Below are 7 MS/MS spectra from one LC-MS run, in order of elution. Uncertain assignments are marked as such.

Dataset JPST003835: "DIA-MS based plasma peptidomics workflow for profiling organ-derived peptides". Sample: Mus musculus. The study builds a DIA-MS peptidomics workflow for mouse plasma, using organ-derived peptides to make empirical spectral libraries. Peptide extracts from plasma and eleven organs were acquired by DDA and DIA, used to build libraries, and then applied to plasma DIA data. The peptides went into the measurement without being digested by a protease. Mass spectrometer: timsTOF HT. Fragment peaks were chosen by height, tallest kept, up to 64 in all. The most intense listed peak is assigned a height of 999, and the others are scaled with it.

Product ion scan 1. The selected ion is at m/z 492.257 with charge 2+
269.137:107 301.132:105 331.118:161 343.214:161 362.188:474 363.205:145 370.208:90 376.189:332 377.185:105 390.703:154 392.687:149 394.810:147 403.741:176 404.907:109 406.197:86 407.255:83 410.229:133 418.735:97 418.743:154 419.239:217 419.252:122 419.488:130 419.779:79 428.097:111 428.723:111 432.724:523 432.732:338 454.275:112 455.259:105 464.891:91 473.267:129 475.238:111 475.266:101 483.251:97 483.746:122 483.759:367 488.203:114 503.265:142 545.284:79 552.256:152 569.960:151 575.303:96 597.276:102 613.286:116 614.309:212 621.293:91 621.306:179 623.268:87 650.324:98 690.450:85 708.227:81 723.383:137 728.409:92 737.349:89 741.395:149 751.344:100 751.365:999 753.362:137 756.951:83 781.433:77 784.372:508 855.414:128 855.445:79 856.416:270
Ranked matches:
1) KAYHGGHLT (confident)
Molecular formula: C44H66N14O12
Calculated mass: 982.4985 Da
Neutral mass: 982.499 Da
Fragment annotation:
  370.208 y3
  621.306 y6
  784.372 y7
  392.687 y7^2
  855.414 y8
  363.205 b3
  614.309 b6
  751.365 b7
  376.189 b7^2
  432.724 b8^2
  597.276 b6-NH3
  483.251 precursor-H2O^2
  483.746 precursor-NH3^2

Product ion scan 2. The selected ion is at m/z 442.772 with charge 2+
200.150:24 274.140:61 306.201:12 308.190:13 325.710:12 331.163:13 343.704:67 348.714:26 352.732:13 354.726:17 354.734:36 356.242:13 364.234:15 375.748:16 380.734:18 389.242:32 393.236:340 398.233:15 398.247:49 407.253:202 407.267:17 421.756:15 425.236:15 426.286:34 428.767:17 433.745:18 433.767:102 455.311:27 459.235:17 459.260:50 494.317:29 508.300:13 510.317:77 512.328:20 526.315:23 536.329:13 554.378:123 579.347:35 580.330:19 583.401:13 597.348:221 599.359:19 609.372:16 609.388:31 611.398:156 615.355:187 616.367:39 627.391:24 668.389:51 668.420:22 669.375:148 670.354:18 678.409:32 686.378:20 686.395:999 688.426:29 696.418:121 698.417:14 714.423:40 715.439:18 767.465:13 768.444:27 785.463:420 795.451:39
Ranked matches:
1) VVARKGPSA (confident)
Molecular formula: C38H69N13O11
Calculated mass: 883.5240 Da
Neutral mass: 883.529 Da
Fragment annotation:
  274.140 y3
  331.163 y4
  459.260 y5
  615.355 y6
  686.395 y7
  343.704 y7^2
  785.463 y8
  393.236 y8^2
  426.286 b4
  554.378 b5
  611.398 b6
  306.201 b6^2
  354.726 b7^2
  398.247 b8^2
  597.348 y6-H2O
  668.389 y7-H2O
  669.375 y7-NH3
  767.465 y8-H2O
  768.444 y8-NH3
  389.242 b8-H2O^2
  583.401 a6
  433.767 precursor-H2O^2
  356.242 int ARK
  455.311 int VARK

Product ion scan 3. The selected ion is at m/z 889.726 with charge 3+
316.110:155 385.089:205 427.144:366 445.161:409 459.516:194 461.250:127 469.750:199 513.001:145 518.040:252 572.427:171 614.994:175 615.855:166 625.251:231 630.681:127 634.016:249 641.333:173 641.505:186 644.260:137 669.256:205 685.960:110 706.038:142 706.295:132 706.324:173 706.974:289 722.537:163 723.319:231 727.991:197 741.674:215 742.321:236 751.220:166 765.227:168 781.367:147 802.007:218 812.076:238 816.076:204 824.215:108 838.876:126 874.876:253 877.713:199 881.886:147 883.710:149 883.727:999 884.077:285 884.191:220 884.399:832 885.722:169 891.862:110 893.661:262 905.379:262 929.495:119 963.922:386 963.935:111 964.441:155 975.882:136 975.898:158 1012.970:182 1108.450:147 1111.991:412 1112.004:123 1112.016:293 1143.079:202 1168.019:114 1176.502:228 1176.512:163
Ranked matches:
1) EGEEPTVYSDDEEPKDETARKNE (possible)
Neutral mass: 2666.156 Da
Fragment annotation:
  881.886 y15^2
  1012.970 y17^2
  1112.004 y19^2
  1176.512 y20^2
  316.110 b3
  445.161 b4
  742.321 b7
  905.379 b8
  1168.019 y20-NH3^2
  427.144 b4-H2O
  625.251 b6-H2O
  883.727 precursor-H2O^3

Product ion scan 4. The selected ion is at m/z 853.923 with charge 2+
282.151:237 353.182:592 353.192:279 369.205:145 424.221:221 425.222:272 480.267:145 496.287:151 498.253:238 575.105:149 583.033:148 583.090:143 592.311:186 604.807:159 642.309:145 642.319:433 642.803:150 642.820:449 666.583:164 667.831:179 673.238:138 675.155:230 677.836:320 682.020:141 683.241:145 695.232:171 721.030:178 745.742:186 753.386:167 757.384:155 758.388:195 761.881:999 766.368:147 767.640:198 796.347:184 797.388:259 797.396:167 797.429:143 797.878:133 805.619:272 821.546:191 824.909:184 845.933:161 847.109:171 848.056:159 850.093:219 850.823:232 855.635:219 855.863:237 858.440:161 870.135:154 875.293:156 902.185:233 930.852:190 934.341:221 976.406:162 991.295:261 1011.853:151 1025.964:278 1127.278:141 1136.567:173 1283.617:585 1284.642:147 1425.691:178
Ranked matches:
1) (ac)-AAPAAPAAGETGPDARLE (probable)
Molecular formula: C72H115N21O27
Calculated mass: 1705.8271 Da
Neutral mass: 1705.831 Da
Fragment annotation:
  757.384 y7
  858.440 y8
  1283.617 y13
  642.319 y13^2
  677.836 y14^2
  1425.691 y15
  761.881 y16^2
  797.396 y17^2
  353.182 b4
  424.221 b5
  592.311 b7
  642.820 y13^2 isotope

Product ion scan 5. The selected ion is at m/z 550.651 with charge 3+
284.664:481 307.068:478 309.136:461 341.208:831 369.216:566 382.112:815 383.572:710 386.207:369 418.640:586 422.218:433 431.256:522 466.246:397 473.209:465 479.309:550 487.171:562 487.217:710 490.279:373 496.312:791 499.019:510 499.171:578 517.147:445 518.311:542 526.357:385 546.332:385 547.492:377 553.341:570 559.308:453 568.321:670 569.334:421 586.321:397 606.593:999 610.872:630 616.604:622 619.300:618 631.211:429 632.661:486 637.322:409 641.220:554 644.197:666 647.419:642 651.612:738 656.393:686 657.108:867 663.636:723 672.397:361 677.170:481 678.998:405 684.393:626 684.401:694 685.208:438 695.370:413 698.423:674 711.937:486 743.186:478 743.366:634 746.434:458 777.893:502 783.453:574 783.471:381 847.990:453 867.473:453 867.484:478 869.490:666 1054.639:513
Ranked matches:
1) SRLPVMVWIHGGGLK (probable)
Molecular formula: C76H124N22O17S
Calculated mass: 1648.9236 Da
Neutral mass: 1648.931 Da
Fragment annotation:
  431.256 y5
  568.321 y6
  284.664 y6^2
  341.208 y7^2
  867.484 y8
  553.341 b5
  684.393 b6
  783.453 b7
  656.393 a6

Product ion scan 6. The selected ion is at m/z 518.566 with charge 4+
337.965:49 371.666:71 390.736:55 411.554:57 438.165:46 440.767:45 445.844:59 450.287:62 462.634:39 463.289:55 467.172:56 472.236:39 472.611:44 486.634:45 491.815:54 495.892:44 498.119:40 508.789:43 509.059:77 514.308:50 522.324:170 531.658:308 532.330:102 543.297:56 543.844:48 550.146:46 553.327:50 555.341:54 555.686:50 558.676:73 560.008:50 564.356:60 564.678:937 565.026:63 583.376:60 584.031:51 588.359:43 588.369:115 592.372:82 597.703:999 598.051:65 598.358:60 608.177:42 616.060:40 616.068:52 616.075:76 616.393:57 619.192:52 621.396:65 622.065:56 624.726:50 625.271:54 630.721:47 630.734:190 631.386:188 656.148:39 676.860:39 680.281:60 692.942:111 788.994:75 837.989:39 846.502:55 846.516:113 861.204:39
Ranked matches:
1) RTRERILRVAPPFVVVY (probable)
Molecular formula: C96H159N29O22
Calculated mass: 2070.2214 Da
Neutral mass: 2070.235 Da
Fragment annotation:
  553.327 y14^3
  543.297 b4
  463.289 b7^2
  450.287 b11^3
  531.658 b13^3
  846.516 b14^2
  564.678 b14^3
  597.703 b15^3
  630.721 b16^3
  532.330 b8-H2O^2
  837.989 b14-NH3^2
  514.308 precursor-NH3^4
  555.341 int RERI

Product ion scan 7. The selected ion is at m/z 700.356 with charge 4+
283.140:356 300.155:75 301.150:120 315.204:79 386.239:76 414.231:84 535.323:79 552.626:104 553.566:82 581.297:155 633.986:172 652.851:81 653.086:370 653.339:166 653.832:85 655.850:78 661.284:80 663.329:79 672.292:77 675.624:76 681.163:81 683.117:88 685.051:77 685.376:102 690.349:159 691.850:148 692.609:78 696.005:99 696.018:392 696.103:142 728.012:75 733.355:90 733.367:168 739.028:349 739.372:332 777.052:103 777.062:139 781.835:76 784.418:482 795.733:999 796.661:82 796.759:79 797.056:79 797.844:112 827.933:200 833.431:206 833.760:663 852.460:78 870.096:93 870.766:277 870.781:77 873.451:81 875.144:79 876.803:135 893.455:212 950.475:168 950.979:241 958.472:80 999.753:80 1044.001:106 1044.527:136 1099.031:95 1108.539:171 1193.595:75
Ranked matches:
1) ATQIGIEWNMSPVGRVTPKEWRDQ (probable)
Molecular formula: C123H192N36O37S
Calculated mass: 2797.3970 Da
Neutral mass: 2797.395 Da
Fragment annotation:
  958.472 y7
  784.418 y13^2
  827.933 y14^2
  893.455 y15^2
  950.475 y16^2
  633.986 y16^3
  696.018 y17^3
  739.028 y18^3
  795.733 y20^3
  833.431 y21^3
  301.150 b3
  414.231 b4
  1099.031 y18-H2O^2
  283.140 b3-H2O
  386.239 a4
  696.103 precursor-NH3^4
  300.155 int GIE
  950.979 y16^2 isotope